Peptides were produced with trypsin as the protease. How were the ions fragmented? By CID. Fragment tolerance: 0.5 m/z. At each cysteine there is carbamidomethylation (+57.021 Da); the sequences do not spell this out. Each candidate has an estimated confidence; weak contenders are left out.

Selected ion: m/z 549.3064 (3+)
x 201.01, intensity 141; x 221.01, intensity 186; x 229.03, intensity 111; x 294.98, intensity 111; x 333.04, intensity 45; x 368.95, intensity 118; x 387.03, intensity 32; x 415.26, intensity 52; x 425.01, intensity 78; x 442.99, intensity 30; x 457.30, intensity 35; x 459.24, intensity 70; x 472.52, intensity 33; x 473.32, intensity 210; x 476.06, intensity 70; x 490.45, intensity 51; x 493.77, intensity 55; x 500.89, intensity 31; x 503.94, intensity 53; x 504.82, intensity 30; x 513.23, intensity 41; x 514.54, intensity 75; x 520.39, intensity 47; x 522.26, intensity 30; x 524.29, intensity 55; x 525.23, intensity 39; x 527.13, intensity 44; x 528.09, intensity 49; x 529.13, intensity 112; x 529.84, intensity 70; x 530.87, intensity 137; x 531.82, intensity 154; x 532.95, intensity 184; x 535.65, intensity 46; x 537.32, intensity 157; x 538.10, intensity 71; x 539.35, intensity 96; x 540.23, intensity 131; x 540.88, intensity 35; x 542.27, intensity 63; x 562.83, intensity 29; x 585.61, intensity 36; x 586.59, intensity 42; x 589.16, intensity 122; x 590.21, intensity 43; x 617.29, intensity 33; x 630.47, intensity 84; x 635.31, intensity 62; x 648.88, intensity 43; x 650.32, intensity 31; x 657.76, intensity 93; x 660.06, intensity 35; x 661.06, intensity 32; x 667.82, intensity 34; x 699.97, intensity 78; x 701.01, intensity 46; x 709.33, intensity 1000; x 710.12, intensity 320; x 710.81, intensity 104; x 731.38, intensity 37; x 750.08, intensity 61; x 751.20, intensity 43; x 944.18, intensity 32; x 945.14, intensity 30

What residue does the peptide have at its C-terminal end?
It is lysine (K).

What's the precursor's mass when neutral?
Computed: 1644.897 Da. Method: (m/z − 1.00728) × 3.

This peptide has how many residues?
Residue count: 14.

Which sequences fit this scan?
DIPLETQFLLVETK 0.98

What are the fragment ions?
- y4, 476.06
- y5, 589.16
- y5^2, 294.98
- y12^2, 709.33
- b2, 229.03
- b8, 944.18
- b9^2, 529.13
- y9-H2O^2, 530.87
- a2, 201.01
- y9^2 or a5, 540.23
- y5+i, 590.21

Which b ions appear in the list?
b2, b8 and b9.

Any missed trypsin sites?
Missed cleavages: none.

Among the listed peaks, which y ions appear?
y4, y5 and y12.